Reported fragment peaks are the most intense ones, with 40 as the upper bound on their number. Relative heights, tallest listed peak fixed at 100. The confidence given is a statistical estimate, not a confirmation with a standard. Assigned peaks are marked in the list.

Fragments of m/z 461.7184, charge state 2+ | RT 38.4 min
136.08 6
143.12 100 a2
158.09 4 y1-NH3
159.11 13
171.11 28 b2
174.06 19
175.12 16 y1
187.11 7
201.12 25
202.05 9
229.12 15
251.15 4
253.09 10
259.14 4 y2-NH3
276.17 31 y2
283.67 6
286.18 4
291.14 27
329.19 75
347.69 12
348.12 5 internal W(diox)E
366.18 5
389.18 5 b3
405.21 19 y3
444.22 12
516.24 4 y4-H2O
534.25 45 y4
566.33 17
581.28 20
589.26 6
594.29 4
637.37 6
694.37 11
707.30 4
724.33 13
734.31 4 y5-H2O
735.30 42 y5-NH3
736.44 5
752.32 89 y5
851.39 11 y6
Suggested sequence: AVW(diox)EETR (90%)
Modified residues: dioxidation on W3
Theoretical neutral mass: 921.4192 Da
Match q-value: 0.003
Protein match: Sialic acid-binding Ig-like lectin 9 (SIGLEC9, Q9Y336)
Residues: 82-88
Species: Homo sapiens
Order not fixed by the main ion series: none

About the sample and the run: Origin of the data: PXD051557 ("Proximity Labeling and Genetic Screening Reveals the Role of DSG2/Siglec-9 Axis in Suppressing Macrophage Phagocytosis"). Species sampled: Homo sapiens. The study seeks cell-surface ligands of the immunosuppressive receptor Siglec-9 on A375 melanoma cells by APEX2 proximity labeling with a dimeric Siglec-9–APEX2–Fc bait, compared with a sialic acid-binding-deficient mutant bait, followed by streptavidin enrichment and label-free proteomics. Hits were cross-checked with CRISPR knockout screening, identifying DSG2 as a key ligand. Experimental condition: strain: A375 melanoma cell line; material: cells; extract: streptavidin enrichment of biotinylated proteins. Proteolysis: trypsin. Instrument used: Q Exactive. Fragmentation used: HCD.